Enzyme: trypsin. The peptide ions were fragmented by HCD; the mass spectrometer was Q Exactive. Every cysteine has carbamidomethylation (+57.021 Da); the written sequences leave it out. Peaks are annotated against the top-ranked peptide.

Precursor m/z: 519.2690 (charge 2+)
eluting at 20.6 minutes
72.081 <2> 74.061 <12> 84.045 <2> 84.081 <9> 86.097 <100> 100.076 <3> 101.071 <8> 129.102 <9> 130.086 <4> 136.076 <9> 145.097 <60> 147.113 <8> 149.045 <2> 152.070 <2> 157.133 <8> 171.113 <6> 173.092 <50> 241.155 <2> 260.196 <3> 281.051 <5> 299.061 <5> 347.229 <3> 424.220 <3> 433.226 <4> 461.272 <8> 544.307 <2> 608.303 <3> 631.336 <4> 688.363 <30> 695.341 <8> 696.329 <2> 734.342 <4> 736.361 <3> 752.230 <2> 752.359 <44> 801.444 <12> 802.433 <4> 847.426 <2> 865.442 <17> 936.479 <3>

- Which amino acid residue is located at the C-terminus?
  Lysine, symbol K.

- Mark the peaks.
  m/z 147.113: y_1
m/z 260.196: y_2
m/z 347.229: y_3
m/z 461.272: y_5
m/z 608.303: y_6
m/z 695.341: y_7
m/z 752.359: y_8
m/z 865.442: y_9
m/z 433.226: y_9²⁺
m/z 936.479: y_10
m/z 173.092: b_2
m/z 129.102: y_1-H2O
m/z 130.086: y_1-NH3
m/z 544.307: y_6-CH4SO
m/z 631.336: y_7-CH4SO
m/z 688.363: y_8-CH4SO
m/z 734.342: y_8-H2O
m/z 801.444: y_9-CH4SO
m/z 847.426: y_9-H2O
m/z 424.220: y_9-H2O²⁺
m/z 74.061: a_1
m/z 145.097: a_2
m/z 171.113: internal IG
m/z 84.081: imm. K-NH3
m/z 86.097: imm. L/I

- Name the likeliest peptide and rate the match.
  TAIGSM[+15.9949]GGSLK
Conf.: 0.99

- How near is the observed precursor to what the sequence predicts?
  The expected m/z is 519.2684, making the error +1.1 ppm.

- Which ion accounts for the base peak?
  The m/z 86.097 peak is imm. L/I, meaning the immonium ion of leucine or isoleucine.